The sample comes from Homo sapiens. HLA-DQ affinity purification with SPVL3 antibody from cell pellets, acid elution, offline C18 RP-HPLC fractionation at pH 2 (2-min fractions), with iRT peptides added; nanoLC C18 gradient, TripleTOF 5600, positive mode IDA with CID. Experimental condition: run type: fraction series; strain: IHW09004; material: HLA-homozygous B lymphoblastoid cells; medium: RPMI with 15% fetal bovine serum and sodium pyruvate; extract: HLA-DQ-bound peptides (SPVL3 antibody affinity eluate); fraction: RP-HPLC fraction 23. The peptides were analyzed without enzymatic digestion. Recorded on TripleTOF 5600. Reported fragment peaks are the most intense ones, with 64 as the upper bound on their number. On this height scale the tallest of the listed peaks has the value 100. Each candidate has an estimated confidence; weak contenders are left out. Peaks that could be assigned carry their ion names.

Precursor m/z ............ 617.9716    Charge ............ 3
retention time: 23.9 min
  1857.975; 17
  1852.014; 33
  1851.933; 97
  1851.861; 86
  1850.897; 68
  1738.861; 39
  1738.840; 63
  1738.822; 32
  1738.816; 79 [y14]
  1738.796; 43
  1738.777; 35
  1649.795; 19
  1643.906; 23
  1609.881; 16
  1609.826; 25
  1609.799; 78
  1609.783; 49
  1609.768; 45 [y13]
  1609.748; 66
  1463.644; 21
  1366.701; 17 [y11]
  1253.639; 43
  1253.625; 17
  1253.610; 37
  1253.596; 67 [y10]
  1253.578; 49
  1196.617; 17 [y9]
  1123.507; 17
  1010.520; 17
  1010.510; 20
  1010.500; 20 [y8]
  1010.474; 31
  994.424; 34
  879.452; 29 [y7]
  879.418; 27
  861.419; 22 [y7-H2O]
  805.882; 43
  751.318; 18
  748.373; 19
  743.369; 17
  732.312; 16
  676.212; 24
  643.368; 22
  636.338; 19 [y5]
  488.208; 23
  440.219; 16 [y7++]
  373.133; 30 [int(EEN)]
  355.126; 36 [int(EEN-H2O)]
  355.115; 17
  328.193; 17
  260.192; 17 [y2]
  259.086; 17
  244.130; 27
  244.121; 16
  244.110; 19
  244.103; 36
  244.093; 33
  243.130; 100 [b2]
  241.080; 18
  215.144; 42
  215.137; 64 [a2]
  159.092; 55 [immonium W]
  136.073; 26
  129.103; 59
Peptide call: IEENIGWMDKNFDKI (almost certain)
PTMs: none | Matched intensity: 28% | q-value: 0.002 | Protein: Endoplasmic reticulum aminopeptidase 1 (ERAP1, Q9NZ08) | Organism: Homo sapiens | Order not fixed by the main ion series: E3-N4, D9-K10, N11-D13, K14-I15